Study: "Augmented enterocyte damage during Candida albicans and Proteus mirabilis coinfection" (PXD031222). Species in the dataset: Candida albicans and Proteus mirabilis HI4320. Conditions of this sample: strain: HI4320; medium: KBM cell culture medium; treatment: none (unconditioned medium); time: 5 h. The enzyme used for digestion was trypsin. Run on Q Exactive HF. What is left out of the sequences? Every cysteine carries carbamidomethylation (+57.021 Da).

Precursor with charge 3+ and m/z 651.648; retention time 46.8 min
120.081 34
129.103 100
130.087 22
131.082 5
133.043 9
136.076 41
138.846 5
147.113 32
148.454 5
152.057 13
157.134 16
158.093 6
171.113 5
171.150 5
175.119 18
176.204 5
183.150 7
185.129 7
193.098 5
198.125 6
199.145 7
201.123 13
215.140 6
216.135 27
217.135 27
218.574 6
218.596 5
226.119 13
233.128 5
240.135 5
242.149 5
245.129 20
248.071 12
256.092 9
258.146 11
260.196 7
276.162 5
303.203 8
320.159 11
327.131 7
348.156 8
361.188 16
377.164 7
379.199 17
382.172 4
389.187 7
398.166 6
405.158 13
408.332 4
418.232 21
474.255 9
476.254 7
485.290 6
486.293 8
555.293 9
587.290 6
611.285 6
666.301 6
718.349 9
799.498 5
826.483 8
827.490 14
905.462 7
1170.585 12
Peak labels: 147.113 [y1] | 303.203 [y3] | 418.232 [y4] | 555.293 [y5] | 1170.585 [y10] | 216.135 [b2] | 379.199 [b3] | 476.254 [b4] | 129.103 [y1-H2O] | 130.087 [y1-NH3] | 198.125 [b2-H2O] | 361.188 [b3-H2O] | 405.158 [internal PFC] | 120.081 [Imm-F] | 133.043 [Imm-C(cam)] | 136.076 [Imm-Y]
ID: SKYPFCPQYVQHN(+0.98)GVK
Match confidence: 0.98
Not ruled out: none
Mods: deamidation on N13
Monoisotopic mass: 1951.9251 Da
Intensity explained: 49%
Backbone bonds with an ion: 8 of 15
From protein: UDP-N-acetylenolpyruvoylglucosamine reductase (murB, B4F1H7)
Position in protein: 248-263
Organism: Proteus mirabilis